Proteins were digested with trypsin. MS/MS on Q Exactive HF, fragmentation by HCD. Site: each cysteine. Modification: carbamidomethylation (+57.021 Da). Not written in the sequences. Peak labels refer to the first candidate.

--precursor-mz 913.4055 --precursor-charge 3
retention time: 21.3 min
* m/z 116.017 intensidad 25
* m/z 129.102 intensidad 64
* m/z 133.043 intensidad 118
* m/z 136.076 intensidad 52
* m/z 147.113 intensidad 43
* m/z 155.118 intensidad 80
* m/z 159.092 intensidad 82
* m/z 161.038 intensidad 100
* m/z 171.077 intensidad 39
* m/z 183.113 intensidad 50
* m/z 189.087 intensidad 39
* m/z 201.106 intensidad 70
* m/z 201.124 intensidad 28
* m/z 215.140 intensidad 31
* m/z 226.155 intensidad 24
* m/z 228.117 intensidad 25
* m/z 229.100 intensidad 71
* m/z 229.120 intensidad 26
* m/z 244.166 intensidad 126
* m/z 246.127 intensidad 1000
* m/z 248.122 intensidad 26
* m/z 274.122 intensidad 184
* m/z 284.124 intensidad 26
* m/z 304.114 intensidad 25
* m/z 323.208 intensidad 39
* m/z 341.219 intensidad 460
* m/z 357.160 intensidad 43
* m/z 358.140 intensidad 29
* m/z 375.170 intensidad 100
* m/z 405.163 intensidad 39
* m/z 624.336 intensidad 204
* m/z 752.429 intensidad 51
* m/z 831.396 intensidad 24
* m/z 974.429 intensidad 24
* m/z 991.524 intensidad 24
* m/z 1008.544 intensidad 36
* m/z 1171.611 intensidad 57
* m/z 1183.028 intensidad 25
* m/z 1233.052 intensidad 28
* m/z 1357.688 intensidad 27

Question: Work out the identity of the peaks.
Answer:
y1-H2O: 129.10
a1: 133.04
Imm-Y: 136.08
y1: 147.11
Imm-W: 159.09
int TS-H2O: 171.08
int TS: 189.09
int DI-CO: 201.12
int IT: 215.14
y2-H2O: 226.16
int DI: 229.12
y2: 244.17
a2: 246.13
b2: 274.12
int PGE: 284.12
int STD: 304.11
y3-H2O: 323.21
y3: 341.22
b3-H2O: 357.16
b3: 375.17
int TSTD: 405.16
y6: 624.34
y7: 752.43
y16 2+: 974.43
y9-NH3: 991.52
y9: 1008.54
y10: 1171.61
y21 2+: 1233.05
y11: 1357.69

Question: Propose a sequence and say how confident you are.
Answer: CITSTDIDDDMNWYQQKPGEPPK
How sure: high

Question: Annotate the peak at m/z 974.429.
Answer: The peak at m/z 974.429 is y16 2+: the last 16 residues (DDDMNWYQQKPGEPPK), charge 2+.

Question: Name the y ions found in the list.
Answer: y1, y2, y3, y6, y7, y9, y10, y11, y16 and y21.